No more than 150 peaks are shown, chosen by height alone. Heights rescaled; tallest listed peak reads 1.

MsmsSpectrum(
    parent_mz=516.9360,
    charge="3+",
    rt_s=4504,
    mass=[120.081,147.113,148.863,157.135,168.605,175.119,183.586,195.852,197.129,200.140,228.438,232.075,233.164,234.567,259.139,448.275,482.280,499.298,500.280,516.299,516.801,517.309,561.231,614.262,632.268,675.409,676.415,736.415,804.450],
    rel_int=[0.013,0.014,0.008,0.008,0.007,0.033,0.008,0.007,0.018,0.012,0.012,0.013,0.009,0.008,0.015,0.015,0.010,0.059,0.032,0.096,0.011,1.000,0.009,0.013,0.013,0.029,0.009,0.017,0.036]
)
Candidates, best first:
* AC(cam)IDTALENLSTLK (confidence 99%)
Mods: carbamidomethylation on C2
Molecular formula: C65H113N17O24S
Matched intensity: 10%
Cleavages seen: 7 of 13
Protein: Fatty acid synthase (Fasn, P12785)
Neutral mass: 1547.786 Da
Annotated peaks: 147.11: y1; 232.08: b2; 448.28: y4; 561.23: b5; 614.26: b6-H2O; 632.27: b6; 675.41: y6; 676.42: y6 iso1; 804.45: y7

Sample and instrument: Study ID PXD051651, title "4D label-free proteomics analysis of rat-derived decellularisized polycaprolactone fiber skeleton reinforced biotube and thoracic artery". The sample was prepared from Rattus norvegicus. The sample: material: decellularized polycaprolactone fiber reinforced biotube. Enzyme: trypsin. MS/MS on Orbitrap Fusion, fragmentation by HCD.